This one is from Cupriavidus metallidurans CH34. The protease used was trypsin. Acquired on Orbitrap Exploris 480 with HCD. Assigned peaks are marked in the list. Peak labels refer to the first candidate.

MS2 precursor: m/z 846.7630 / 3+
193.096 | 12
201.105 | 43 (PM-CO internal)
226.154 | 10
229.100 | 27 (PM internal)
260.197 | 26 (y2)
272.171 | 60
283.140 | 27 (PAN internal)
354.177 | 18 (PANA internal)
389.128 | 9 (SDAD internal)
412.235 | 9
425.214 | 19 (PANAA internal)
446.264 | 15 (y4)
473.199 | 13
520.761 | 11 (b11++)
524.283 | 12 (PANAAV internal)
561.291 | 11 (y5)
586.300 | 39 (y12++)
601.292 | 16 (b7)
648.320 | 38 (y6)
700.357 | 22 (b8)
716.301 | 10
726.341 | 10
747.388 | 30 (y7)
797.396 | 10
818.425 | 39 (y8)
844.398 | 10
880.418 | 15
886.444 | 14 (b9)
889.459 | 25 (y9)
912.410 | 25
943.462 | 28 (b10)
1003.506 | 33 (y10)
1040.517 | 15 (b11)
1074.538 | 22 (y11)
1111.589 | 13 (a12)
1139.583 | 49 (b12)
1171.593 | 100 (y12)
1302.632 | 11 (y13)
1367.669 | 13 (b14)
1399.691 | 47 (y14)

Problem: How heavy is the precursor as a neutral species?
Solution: 2537.267 Da = 3 × (m/z − 1.00728).

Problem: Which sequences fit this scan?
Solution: VKN[Deamidated]GGSGVWGPVPMPANAAVSDADLK [fairly confident]

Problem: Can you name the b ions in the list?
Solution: b7, b8, b9, b10, b11, b12 and b14.

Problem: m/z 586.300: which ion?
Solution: The peak at m/z 586.300 comes from y12++, that is, the last 12 residues (PANAAVSDADLK), charge 2+.